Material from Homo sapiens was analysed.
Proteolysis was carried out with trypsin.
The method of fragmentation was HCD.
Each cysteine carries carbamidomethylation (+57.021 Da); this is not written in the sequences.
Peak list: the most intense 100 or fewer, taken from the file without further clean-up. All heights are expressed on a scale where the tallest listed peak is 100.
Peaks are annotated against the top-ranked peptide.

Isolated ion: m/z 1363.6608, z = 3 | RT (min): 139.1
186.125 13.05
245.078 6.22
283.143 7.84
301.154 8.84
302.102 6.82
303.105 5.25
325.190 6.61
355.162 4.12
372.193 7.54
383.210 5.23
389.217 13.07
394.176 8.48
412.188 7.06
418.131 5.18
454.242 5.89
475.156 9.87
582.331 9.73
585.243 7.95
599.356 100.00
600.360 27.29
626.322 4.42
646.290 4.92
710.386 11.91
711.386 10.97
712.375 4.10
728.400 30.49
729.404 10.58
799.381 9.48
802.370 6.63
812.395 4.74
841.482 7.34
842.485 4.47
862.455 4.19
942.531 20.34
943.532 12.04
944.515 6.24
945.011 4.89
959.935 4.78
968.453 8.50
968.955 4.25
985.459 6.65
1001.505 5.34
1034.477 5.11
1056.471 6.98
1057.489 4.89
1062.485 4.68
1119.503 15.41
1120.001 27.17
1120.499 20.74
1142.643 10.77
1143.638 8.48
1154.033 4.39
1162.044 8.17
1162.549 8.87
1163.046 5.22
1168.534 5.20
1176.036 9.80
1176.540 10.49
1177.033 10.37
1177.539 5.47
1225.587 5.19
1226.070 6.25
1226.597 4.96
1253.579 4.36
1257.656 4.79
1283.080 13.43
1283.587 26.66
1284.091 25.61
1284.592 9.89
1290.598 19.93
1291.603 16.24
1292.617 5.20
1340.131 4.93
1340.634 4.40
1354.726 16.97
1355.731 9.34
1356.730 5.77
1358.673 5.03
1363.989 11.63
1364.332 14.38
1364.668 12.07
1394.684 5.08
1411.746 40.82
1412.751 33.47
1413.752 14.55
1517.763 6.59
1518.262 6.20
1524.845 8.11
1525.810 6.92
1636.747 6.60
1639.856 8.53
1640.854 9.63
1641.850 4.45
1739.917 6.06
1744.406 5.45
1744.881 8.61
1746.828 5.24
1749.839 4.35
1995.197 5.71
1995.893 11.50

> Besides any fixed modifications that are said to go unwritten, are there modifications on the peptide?
Affirmative: acetylation on the N-terminus.

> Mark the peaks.
389.217: y3
599.356: y5
728.400: y6
841.482: y7
942.531: y8
1142.643: y10
1257.656: y11
1354.726: y12
1411.746: y13
1524.845: y14
1639.856: y15
418.131: b3
475.156: b4
799.381: b7
985.459: b8
1056.471: b9
1290.598: b11
802.370: b14^2+
968.453: b17^2+
1062.485: b19^2+
1119.503: b20^2+
1176.036: b21^2+
1225.587: b22^2+
1283.080: b23^2+
372.193: y3-NH3
582.331: y5-NH3
710.386: y6-H2O
585.243: b5-H2O
959.935: b17-NH3^2+
186.125: GK internal
245.078: ED internal
301.154: DGK internal
302.102: EDG internal
325.190: PLN internal
383.210: PVW internal
646.290: PTDGFQ internal
600.360: y5 iso1
711.386: y6-H2O iso1
729.404: y6 iso1
842.485: y7 iso1
943.532: y8 iso1
968.955: b17^2+ iso1
1120.001: b20^2+ iso1
1120.499: b20^2+ iso2
1143.638: y10 iso1
1176.540: b21^2+ iso1
1177.033: b21^2+ iso2
1177.539: b21^2+ iso3
1283.587: b23^2+ iso1
1284.091: b23^2+ iso2
1284.592: b23^2+ iso3
1291.603: b11 iso1
1292.617: b11 iso2
1355.731: y12 iso1
1356.730: y12 iso2
1412.751: y13 iso1
1413.752: y13 iso2
1640.854: y15 iso1
1641.850: y15 iso2

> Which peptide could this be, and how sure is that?
1. (+42.01)-MEDGKPVWAPHPTDGFQMGNIVDIGPDSLTIEPLNQK | 99%

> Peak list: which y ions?
y3, y5, y6, y7, y8, y10, y11, y12, y13, y14 and y15.

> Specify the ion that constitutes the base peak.
Peak m/z 599.356 -> y5: the last 5 residues (PLNQK), charge 1+.

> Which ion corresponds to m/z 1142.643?
The ion at m/z 1142.643 is y10, corresponding to the last 10 residues (SLTIEPLNQK), charge 1+.